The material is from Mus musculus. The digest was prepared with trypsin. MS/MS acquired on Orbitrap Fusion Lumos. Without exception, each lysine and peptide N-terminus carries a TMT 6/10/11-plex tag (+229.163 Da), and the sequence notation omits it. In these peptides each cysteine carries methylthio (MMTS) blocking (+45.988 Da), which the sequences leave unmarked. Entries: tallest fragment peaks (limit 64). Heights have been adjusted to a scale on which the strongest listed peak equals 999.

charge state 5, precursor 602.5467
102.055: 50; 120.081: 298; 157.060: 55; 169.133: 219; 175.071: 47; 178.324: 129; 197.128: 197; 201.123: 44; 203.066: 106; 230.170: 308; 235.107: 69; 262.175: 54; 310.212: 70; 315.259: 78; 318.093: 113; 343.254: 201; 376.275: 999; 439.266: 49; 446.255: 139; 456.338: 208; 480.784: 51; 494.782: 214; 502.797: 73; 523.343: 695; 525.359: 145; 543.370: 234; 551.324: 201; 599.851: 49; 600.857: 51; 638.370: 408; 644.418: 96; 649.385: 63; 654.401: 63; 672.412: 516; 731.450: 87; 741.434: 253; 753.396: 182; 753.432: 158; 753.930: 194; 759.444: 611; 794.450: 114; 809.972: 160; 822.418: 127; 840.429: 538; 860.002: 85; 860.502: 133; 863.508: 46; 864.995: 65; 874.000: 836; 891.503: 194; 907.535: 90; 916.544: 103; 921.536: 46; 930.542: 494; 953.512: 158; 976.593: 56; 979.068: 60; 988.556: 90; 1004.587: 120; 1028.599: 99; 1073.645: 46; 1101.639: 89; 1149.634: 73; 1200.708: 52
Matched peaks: {"immonium E": 102.055, "immonium F": 120.081, "PV-CO internal": 169.133, "SD-CO internal": 175.071, "PV internal": 197.128, "LS internal": 201.123, "SD internal": 203.066, "intact tag": 230.170, "y2++": 262.175, "LPV internal": 310.212, "a1": 315.259, "SDD internal": 318.093, "b1": 343.254, "y1": 376.275, "b2": 456.338, "y2": 523.343, "b3-H2O": 525.359, "b3": 543.370, "y3": 638.370, "a4": 644.418, "b4-H2O": 654.401, "b4": 672.412, "a5": 731.450, "b5-H2O": 741.434, "y4": 753.396, "b12++": 753.432, "b12++ isotope": 753.930, "b5": 759.444, "b13++": 809.972, "y5-H2O": 822.418, "y5": 840.429, "b14-H2O++": 864.995, "b14++": 874.000, "b15-H2O++": 921.536, "b15++": 930.542, "y6": 953.512, "b16++": 979.068, "b17++": 1028.599, "y8": 1149.634}
Sequences that fit:
#1 ILSESPPPARLDIQLPVISDDFK (prob. 0.99)
Calculated mass: 3007.7000 Da | Backbone bonds with an ion: 16 of 22 | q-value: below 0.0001 | Species: Mus musculus | Precursor neutral mass: 3007.697 Da | Stretches of unproven order: P6-D12